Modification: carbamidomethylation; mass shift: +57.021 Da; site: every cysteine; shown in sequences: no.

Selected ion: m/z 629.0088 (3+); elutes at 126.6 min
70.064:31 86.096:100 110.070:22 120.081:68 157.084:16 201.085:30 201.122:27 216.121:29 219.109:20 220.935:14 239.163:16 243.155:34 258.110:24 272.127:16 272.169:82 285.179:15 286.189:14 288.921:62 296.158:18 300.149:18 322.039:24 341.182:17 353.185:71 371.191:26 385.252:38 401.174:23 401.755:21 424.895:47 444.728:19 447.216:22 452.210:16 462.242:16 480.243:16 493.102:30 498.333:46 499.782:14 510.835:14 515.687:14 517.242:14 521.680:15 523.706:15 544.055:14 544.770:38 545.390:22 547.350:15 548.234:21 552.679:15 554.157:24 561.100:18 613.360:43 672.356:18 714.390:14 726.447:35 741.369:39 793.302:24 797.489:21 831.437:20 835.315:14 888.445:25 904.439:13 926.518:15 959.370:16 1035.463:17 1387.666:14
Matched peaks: 272.169 -> y2 +PR; 385.252 -> y3 +I; 498.333 -> y4 +I; 613.360 -> y5 +D; 726.447 -> y6 +L; 797.489 -> y7 +A; 926.518 -> y8 +E; 258.110 -> b2 +EQ; 371.191 -> b3 +L; 741.369 -> b7; 888.445 -> b8 +F; 1387.666 -> b13; 353.185 -> b3-H2O; 201.085 -> internal EA; 219.109 -> internal AF; 70.064 -> imm(P); 86.096 -> imm(L/I); 120.081 -> imm(F)
Shortlist:
1) EQLAVEAFAEALDIIPR (almost certain)
Modified residues: none | Formula: C85H137N21O27 | Precursor error: +2.8 ppm | Matched intensity: 44% | Cleavages seen: 11 of 16 | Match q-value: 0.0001 | Neutral mass: 1884.005 Da

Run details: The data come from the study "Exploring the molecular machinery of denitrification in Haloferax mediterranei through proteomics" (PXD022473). The sample material stems from Haloferax mediterranei ATCC 33500. Recorded for this sample: strain: R-4 (ATCC 33500); material: membrane fraction (detergent micelles); genotype: wild type; treatment: anaerobic with 50 mM nitrate (denitrifying); time: 6 days anaerobic incubation; medium: 20% salt water with 0.5% yeast extract; extract: Triton X-100 solubilised membrane proteins; method: reversed-phase peptide LC, positive ESI QTOF, Auto MS/MS. The proteins had been digested by trypsin. Fragmentation used: CID.